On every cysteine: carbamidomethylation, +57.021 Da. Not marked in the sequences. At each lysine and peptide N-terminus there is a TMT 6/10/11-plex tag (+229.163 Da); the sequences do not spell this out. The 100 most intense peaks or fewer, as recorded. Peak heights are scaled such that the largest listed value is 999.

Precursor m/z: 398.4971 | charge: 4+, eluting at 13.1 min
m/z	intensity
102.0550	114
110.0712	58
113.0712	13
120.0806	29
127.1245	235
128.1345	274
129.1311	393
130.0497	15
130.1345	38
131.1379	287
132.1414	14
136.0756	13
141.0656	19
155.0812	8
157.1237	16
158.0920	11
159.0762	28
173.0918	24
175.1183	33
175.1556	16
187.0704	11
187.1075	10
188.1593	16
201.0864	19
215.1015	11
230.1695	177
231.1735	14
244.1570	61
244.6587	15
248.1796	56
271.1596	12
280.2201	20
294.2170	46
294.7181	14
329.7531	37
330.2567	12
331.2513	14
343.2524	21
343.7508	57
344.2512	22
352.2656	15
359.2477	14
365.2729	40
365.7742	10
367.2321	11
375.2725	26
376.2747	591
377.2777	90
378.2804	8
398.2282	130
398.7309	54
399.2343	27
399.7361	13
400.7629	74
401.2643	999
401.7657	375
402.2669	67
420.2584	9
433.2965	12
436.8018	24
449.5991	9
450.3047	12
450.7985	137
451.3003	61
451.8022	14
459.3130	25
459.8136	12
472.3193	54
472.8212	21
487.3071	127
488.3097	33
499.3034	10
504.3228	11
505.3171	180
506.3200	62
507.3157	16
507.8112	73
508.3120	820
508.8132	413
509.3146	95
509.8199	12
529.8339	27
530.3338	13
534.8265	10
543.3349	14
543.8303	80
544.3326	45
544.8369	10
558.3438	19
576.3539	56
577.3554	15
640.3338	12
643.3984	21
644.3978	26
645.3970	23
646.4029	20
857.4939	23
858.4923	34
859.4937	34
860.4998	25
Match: KVDVDAEK 99%
Precursor mass error: -0.3 ppm | Intensity explained: 82% | Backbone bonds with an ion: 7 of 7 | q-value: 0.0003 | Measured neutral mass: 1589.959 Da
What each peak is: b3^2+ 401.2643 | b5^2+ 508.3120 | y1 376.2747 | b5^2+ isotope 508.8132 | tag reporter 129.1311 | b3^2+ isotope 401.7657 | tag reporter 131.1379 | tag reporter 128.1345 | tag reporter 127.1245 | y2 505.3171 | intact tag 230.1695 | b4^2+ 450.7985 | y2-H2O 487.3071 | imm E 102.0550 | b5^2+ 2nd isotope 509.3146 | y1 isotope 377.2777 | b6^2+ 543.8303 | b3^2+ 2nd isotope 402.2669 | y2 isotope 506.3200 | b4^2+ isotope 451.3003 | y2-H2O^2+ 244.1570 | b2^2+ 343.7508 | y3 576.3539 | b1^2+ 294.2170 | b6^2+ isotope 544.3326 | tag reporter 130.1345 | y2-H2O isotope 488.3097 | int. DA-CO 159.0762 | int. AE-CO 173.0918 | b2^2+ isotope 344.2512 | int. AE 201.0864 | y3-H2O 558.3438 | y3 isotope 577.3554 | y2-H2O^2+ isotope 244.6587 | intact tag isotope 231.1735 | b1^2+ isotope 294.7181 | tag reporter isotope 132.1414 | y1-NH3 359.2477 | b4^2+ 2nd isotope 451.8022 | b5^2+ 3rd isotope 509.8199 | int. VD 215.1015 | int. DA 187.0704 | b6-H2O^2+ 534.8265 | b5-H2O^2+ 499.3034 | int. VD-CO 187.1075 | b6^2+ 2nd isotope 544.8369 | y1 2nd isotope 378.2804

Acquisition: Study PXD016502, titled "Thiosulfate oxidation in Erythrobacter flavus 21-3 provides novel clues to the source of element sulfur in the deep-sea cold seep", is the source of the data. Species of origin: Qipengyuania flava. Cells lysed in 8 M urea with sonication, reduced, alkylated and digested with trypsin; TMT labelled; high-pH reversed-phase fractionation into 18 fractions; nanoLC-MS/MS on a Q Exactive Plus with an EASY-nLC 1000. Experimental condition: strain: 21-3; genome: CP032228; material: cells; genotype: wild type; medium: 2216E marine broth in artificial seawater. Peptides were produced with trypsin as the protease. Instrument and fragmentation method: Q Exactive Plus, HCD.